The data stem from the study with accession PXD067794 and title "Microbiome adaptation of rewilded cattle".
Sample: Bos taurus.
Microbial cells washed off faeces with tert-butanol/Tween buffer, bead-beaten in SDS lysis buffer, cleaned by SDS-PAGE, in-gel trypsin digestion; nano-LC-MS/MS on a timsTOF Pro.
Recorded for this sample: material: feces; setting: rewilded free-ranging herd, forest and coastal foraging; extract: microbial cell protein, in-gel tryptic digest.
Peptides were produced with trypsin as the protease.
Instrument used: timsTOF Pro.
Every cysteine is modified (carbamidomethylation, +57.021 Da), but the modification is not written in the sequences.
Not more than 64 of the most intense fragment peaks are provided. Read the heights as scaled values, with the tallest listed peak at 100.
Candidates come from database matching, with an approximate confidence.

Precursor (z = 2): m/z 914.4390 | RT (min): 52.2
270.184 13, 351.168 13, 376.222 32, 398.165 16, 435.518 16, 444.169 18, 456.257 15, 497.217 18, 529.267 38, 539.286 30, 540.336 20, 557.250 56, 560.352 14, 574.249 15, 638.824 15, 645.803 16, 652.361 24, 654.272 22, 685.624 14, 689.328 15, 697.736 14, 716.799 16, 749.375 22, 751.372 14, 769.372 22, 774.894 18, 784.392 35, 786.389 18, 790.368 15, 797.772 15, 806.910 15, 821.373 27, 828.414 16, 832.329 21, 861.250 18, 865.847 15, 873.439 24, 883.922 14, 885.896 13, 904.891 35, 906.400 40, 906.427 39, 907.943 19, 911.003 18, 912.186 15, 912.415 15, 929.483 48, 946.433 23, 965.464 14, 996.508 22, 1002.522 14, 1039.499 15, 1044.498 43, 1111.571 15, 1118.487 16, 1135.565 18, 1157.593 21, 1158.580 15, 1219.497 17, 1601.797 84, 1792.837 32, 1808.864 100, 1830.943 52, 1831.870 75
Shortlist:
  GEADALNLDGGYIYTAGK - 90%
Mass error: -2.8 ppm | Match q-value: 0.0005
Peaks accounted for:
376.22	y(4)
539.29	y(5)
652.36	y(6)
929.48	y(9)
1044.50	y(10)
1157.59	y(11)
444.17	b(5)
557.25	b(6)
784.39	b(8)
654.27	b(7)-NH3
529.27	a(6)